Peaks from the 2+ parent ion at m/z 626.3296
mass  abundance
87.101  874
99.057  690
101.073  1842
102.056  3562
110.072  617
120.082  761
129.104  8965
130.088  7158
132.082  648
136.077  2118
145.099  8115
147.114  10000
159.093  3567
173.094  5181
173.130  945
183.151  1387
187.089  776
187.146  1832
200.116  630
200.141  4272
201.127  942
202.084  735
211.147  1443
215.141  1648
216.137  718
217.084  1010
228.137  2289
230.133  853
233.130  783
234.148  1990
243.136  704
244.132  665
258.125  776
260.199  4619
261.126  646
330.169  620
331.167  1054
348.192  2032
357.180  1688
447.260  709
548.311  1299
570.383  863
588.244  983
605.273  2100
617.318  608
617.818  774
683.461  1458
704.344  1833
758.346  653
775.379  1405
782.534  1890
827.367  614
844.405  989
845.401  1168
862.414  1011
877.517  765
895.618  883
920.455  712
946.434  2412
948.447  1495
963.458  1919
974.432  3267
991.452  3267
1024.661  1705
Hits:
1. KSSNELWM[Oxidation]IK (more likely than not, 80%)
2. KSSNELW[Oxidation]MIK (less likely, 15%)
Neutral mass: 1250.645 Da
Labelled peaks, assuming the first: 147.114 [y1]; 129.104 [y1-H2O]; 130.088 [y1-NH3]; 260.199 [y2]; 159.093 [Imm-W]; 102.056 [Imm-E]; 974.432 [b8-H2O]; 357.180 [int NEL]; 845.401 [b7]; 617.818 [prec-NH3++]; 216.137 [b2]; 330.169 [b6++]; 617.318 [prec-H2O++]

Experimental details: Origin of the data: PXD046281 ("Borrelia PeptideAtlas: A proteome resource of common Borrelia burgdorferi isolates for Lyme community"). Species of origin: Borreliella burgdorferi. The sample: strain: B31; time: stationary phase; method: Q Exactive.